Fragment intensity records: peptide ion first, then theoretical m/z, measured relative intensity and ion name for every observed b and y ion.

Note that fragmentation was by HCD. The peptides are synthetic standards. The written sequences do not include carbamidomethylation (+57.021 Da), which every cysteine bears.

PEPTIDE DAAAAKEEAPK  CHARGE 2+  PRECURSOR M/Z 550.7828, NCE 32
(147.113 46%) y1
(187.071 83%) b2
(244.166 92%) y2
(315.203 29%) y3
(329.146 31%) b4
(386.714 17%) y7^2
(400.183 23%) b5
(422.232 59%) y8^2
(444.245 72%) y4
(457.751 100%) y9^2
(493.269 58%) y10^2
(528.278 10%) b6
(573.288 28%) y5
(701.383 48%) y6
(772.420 75%) y7
(786.363 21%) b8
(843.457 78%) y8
(857.400 42%) b9
(914.494 34%) y9

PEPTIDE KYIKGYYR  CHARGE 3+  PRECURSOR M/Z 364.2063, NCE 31
(175.119 32%) y1
(251.126 3%) y3^2
(292.166 3%) b2
(338.182 38%) y2
(343.685 36%) y5^2
(400.227 11%) y6^2
(481.758 19%) y7^2
(501.246 15%) y3
(558.267 100%) y4
(686.362 70%) y5
(799.446 7%) y6

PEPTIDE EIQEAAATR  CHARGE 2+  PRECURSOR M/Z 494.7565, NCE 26
(175.119 6%) y1
(243.134 13%) b2
(245.143 4%) y5^2
(276.167 16%) y2
(347.204 40%) y3
(371.193 8%) b3
(373.693 20%) y7^2
(418.241 64%) y4
(430.235 3%) y8^2
(489.278 72%) y5
(500.235 2%) b4
(571.272 2%) b5
(618.321 100%) y6
(746.379 85%) y7

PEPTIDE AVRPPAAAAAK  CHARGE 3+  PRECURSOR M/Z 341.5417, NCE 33
(147.113 81%) y1
(164.111 21%) b3^2
(171.113 10%) b2
(212.637 18%) b4^2
(218.150 74%) y2
(261.163 7%) b5^2
(289.187 59%) y3
(296.682 4%) b6^2
(300.179 2%) y7^2
(327.214 100%) b3
(332.200 5%) b7^2
(360.224 37%) y4
(424.267 76%) b4
(426.756 21%) y9^2
(431.261 42%) y5
(476.290 11%) y10^2
(502.298 13%) y6
(521.319 12%) b5
(592.357 57%) b6
(599.351 7%) y7
(663.394 30%) b7
(696.404 6%) y8
(734.431 16%) b8
(805.468 5%) b9

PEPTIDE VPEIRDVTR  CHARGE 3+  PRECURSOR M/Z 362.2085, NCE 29
(175.119 10%) y1
(197.128 1%) b2
(276.167 2%) y2
(323.685 1%) y5^2
(375.235 9%) y3
(380.227 45%) y6^2
(444.749 42%) y7^2
(490.262 5%) y4
(493.275 100%) y8^2
(710.383 1%) b6

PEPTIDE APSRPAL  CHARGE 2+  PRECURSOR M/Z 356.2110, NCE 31
(132.102 5%) y1
(169.097 7%) b2
(203.139 1%) y2
(255.145 6%) b5^2
(300.192 10%) y3
(320.692 42%) y6^2
(412.230 4%) b4
(456.293 7%) y4
(509.283 8%) b5
(543.325 100%) y5
(580.320 1%) b6
(640.378 36%) y6

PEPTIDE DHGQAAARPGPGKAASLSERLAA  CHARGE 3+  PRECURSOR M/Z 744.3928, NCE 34
(161.092 2%) y2
(253.093 100%) b2
(310.115 20%) b3
(404.196 2%) b8^2
(430.277 5%) y4
(438.173 11%) b4
(481.234 1%) b10^2
(509.210 6%) b5
(559.320 1%) y5
(580.247 2%) b6
(622.318 3%) b13^2
(635.859 1%) y13^2
(646.352 5%) y6
(657.837 2%) b14^2
(664.370 1%) y14^2
(693.355 1%) b15^2
(759.436 3%) y7
(790.947 3%) y16^2
(807.386 2%) b8
(826.466 11%) y17^2
(846.468 6%) y8
(861.984 22%) y18^2
(897.503 40%) y19^2
(901.451 2%) b19^2
(917.505 7%) y9
(961.532 23%) y20^2
(988.542 6%) y10
(990.043 97%) y21^2
(1116.637 1%) y11
(1424.786 3%) y15

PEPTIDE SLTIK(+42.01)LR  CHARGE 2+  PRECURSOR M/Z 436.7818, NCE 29
(175.119 6%) y1
(201.123 21%) b2
(286.200 1%) y4^2
(288.203 5%) y2
(302.171 6%) b3
(336.724 3%) y5^2
(458.309 38%) y3
(571.393 28%) y4
(672.440 100%) y5

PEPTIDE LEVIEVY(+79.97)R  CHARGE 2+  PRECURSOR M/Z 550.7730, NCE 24
(175.119 4%) y1
(243.134 100%) b2
(342.202 53%) b3
(380.175 4%) y5^2
(418.149 11%) y2
(429.710 17%) y6^2
(455.286 9%) b4
(494.231 3%) y7^2
(517.217 25%) y3
(584.329 5%) b5
(646.260 52%) y4
(759.344 83%) y5
(858.412 86%) y6
(987.455 7%) y7

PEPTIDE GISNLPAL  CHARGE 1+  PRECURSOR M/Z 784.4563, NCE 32
(171.113 4%) b2
(203.139 5%) y2
(258.145 4%) b3
(300.192 100%) y3
(372.188 56%) b4
(413.276 10%) y4
(485.272 53%) b5
(582.325 6%) b6
(653.362 8%) b7

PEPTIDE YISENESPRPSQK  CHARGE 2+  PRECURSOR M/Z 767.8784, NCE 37
(147.113 7%) y1
(277.155 23%) b2
(364.187 5%) b3
(459.256 14%) y4
(521.767 7%) y9^2
(586.289 2%) y10^2
(615.357 3%) y5
(629.805 14%) y11^2
(686.347 3%) y12^2
(712.410 37%) y6
(799.442 43%) y7
(928.485 16%) y8
(1042.528 33%) y9
(1076.501 3%) b9
(1171.570 18%) y10
(1258.602 100%) y11
(1260.585 3%) b11
(1371.686 4%) y12

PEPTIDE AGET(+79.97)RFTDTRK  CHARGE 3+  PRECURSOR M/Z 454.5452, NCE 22
(129.066 14%) b2
(147.113 4%) y1
(202.634 10%) y3^2
(258.108 6%) b3
(260.148 4%) y4^2
(298.115 2%) b5^2
(310.672 14%) y5^2
(371.650 3%) b6^2
(384.206 4%) y6^2
(404.262 21%) y3
(462.257 12%) y7^2
(479.687 6%) b8^2
(519.289 30%) y4
(552.763 10%) y8^2
(595.224 3%) b5
(608.261 9%) b10^2
(617.285 31%) y9^2
(620.336 17%) y5
(645.796 100%) y10^2
(742.292 7%) b6
(958.367 6%) b8